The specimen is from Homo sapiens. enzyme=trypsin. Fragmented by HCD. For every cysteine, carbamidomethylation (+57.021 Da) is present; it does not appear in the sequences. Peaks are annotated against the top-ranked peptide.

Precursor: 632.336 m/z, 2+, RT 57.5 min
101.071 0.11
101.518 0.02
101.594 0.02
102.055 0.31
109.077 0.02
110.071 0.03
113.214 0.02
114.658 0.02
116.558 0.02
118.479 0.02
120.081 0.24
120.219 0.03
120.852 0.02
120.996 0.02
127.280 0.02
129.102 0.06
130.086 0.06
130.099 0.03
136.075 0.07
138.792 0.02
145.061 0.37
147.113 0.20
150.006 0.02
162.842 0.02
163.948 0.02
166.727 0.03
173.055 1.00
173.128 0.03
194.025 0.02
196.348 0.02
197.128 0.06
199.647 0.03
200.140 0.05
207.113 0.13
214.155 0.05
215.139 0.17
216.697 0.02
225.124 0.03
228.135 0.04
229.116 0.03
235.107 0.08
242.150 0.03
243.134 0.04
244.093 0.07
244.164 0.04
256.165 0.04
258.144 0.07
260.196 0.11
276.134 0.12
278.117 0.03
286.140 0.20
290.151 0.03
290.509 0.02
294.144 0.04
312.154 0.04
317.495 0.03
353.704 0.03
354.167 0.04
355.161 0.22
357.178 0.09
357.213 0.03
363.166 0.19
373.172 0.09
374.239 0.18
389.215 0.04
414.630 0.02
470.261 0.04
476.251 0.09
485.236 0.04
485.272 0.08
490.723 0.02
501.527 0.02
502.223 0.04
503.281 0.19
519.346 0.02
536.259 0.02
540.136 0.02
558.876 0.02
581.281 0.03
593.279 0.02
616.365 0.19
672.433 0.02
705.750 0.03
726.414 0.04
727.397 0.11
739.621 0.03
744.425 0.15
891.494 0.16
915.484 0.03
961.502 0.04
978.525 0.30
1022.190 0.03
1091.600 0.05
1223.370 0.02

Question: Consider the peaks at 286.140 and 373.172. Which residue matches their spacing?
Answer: Here the gap is 87.032, a match for serine (S) with its residue mass of 87.032.

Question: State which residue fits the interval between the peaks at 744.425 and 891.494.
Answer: Spacing 147.069 -> phenylalanine (F), residue mass 147.068.

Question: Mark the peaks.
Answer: 147.113 (y1 +K) | 260.196 (y2 +I) | 374.239 (y3 +N) | 503.281 (y4 +E) | 616.365 (y5 +I) | 744.425 (y6 +Q) | 891.494 (y7 +F) | 978.525 (y8 +S) | 1091.600 (y9 +I) | 173.055 (b1 +[Carbamyl]-E) | 286.140 (b2 +I) | 373.172 (b3 +S) | 129.102 (y1-H2O) | 130.086 (y1-NH3) | 357.213 (y3-NH3) | 485.272 (y4-H2O) | 726.414 (y6-H2O) | 727.397 (y6-NH3) | 961.502 (y8-NH3) | 355.161 (b3-H2O) | 145.061 (a1) | 258.144 (a2) | 200.140 (int(NI-CO)) | 207.113 (int(SF-CO)) | 214.155 (int(QI-CO)) | 215.139 (int(IE-CO)) | 225.124 (int(IE-H2O)) | 228.135 (int(NI)) | 235.107 (int(SF)) | 242.150 (int(QI)) | 243.134 (int(IE)) | 244.093 (int(EN)) | 276.134 (int(FQ)) | 357.178 (int(IEN)) | 363.166 (int(SFQ)) | 389.215 (int(FQI)) | 470.261 (int(IENI)) | 476.251 (int(ISFQ)) | 485.236 (int(QIEN)) | 101.071 (Q immonium) | 102.055 (E immonium) | 120.081 (F immonium)

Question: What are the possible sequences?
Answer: [Carbamyl]-EISFQIENIK (confidence 99%)

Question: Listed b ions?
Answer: b1, b2 and b3.

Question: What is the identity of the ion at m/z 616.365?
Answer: The signal at m/z 616.365 corresponds to y5, namely the last 5 residues (IENIK), charge 1+.